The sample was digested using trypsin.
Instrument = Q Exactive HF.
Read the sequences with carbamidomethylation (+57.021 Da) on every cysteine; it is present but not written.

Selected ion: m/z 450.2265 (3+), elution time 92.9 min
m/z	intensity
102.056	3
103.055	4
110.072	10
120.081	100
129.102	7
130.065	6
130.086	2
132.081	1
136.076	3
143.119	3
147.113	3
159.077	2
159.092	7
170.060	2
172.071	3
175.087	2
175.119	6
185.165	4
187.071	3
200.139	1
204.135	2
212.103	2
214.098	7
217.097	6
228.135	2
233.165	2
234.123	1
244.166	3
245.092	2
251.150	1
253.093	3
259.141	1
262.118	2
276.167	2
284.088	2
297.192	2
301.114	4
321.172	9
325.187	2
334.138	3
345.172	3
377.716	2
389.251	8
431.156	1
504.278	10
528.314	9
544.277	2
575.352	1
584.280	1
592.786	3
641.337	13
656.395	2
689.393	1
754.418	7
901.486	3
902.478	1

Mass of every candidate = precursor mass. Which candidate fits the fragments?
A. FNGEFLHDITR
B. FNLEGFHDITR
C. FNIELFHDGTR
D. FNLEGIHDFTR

The answer is A, FNGEFLHDITR.

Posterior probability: 0.99
Fragment matches:
mz,ion
120.081,F immonium
641.337,y5
504.278,y4
110.072,H immonium
321.172,y5^2
389.251,y3
754.418,y6
175.119,y1
301.114,int(NGE)
172.071,int(NG)
187.071,int(GE)
901.486,y7
102.056,E immonium
253.093,int(HD)
592.786,y10-NH3^2
334.138,int(GEF)
377.716,y6^2
245.092,b2-NH3
276.167,y2
159.077,int(GE-CO)
544.277,y9^2
262.118,b2
431.156,b4-NH3
251.150,int(LH)
259.141,y2-NH3
234.123,a2